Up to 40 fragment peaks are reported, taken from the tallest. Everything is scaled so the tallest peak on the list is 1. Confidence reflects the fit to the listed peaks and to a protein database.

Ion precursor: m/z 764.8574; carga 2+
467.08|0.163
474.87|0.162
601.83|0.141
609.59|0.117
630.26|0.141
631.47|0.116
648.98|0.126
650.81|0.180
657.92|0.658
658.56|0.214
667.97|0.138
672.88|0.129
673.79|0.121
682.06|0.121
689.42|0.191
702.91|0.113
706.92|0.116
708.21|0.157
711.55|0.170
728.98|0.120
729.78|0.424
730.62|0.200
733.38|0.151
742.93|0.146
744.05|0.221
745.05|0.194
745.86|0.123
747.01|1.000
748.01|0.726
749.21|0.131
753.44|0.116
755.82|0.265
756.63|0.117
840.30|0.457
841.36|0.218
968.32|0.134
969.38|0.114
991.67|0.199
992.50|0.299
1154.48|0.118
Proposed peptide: TLC(+57.02)GEQPIYYER - 0.99
Elemental formula: C67H101N17O22S
Error: -1.7 ppm
Matched intensity: 25%
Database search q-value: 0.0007
Measured neutral mass: 1527.700 Da
Residues the ladder does not order: T1-L2, G4-E5, P7-I8, Y10-R12
Fragment assignments: y10 2+ at 657.92 | y6 at 840.30 | parent-H2O 2+ at 755.82 | y6 M+1 at 841.36 | y3 at 467.08 | y4 at 630.26 | y7 at 968.32 | y9 at 1154.48

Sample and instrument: Sample: Pieris rapae rapae. Sample conditions: health: wild-caught adult male. Cleaved with trypsin. MS instrument: Orbitrap Fusion Lumos | fragmentation: CID. Fragments were measured at unit resolution, so match them within 0.5 m/z.